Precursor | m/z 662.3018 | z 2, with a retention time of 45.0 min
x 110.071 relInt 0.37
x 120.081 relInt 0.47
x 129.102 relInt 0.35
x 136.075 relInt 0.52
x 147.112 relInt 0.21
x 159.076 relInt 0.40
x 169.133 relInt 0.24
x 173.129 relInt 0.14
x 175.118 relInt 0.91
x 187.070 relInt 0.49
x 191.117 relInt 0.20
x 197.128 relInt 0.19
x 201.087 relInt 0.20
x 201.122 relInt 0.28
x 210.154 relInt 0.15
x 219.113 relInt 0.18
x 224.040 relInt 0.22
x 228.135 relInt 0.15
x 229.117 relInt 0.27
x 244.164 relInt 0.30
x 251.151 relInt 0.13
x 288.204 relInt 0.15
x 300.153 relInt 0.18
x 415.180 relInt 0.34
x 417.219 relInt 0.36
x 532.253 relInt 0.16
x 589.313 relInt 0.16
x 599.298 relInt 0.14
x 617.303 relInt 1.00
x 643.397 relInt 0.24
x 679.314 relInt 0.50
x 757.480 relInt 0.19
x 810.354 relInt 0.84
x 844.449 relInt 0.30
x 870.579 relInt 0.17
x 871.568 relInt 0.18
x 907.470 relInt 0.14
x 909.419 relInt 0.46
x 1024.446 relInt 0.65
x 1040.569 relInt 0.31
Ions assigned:
120.081  imm. F
159.076  a2
175.118  y1
187.070  b2
201.122  ID-CO internal
229.117  ID internal
300.153  b3
415.180  b4
417.219  y3
679.314  y5
810.354  y6
909.419  y7
1024.446  y8
ID: DAIDVMFDNQR, near certain
Mods: none | Bonds covered: 7 of 10 | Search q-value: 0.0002

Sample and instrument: Digestion enzyme: trypsin. Spectra from Q Exactive HF.